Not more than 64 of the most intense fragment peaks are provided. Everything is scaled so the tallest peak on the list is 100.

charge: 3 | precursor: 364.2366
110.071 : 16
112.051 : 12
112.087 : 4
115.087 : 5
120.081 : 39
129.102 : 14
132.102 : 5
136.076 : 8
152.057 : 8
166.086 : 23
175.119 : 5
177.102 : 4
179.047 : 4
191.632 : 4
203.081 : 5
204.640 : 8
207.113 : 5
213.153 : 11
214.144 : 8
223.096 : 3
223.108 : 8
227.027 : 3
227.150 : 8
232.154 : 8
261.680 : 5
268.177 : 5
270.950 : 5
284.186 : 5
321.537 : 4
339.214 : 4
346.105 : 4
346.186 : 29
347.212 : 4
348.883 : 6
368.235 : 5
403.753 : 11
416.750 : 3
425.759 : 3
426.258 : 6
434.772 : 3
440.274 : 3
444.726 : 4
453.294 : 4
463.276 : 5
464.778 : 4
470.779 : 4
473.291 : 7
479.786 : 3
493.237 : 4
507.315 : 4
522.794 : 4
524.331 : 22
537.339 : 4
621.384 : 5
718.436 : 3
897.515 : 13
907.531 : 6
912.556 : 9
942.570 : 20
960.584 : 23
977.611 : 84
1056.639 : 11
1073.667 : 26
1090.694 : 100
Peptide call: KRAPPPRRL 99%
PTMs: none; Elemental formula: C48H87N19O10; Error: -0.3 ppm; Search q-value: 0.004; Organism: Homo sapiens; Measured neutral mass: 1089.688 Da; Stretches of unproven order: P5-R8
Peaks accounted for: 132.102 y1, 368.235 y6²⁺, 403.753 y7²⁺, 321.537 y8³⁺, 453.294 b4, 227.150 b4²⁺, 214.144 y3-NH3²⁺, 524.331 y4-NH3, 621.384 y5-NH3, 718.436 y6-NH3, 473.291 y8-NH3²⁺, 268.177 b2-NH3, 339.214 b3-NH3, 942.570 b8-NH3, 1090.694 prec, 112.087 R-NH3 immonium

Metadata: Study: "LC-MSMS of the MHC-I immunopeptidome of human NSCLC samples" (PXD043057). The sample under study is from Homo sapiens. Sample conditions: material: lung tumor tissue; clinical group: non-small cell lung carcinoma; extract: MHC class I immunoprecipitation (W6/32), eluted peptides. A protease was not used on the sample before the peptides were measured. Spectra from orbitrap.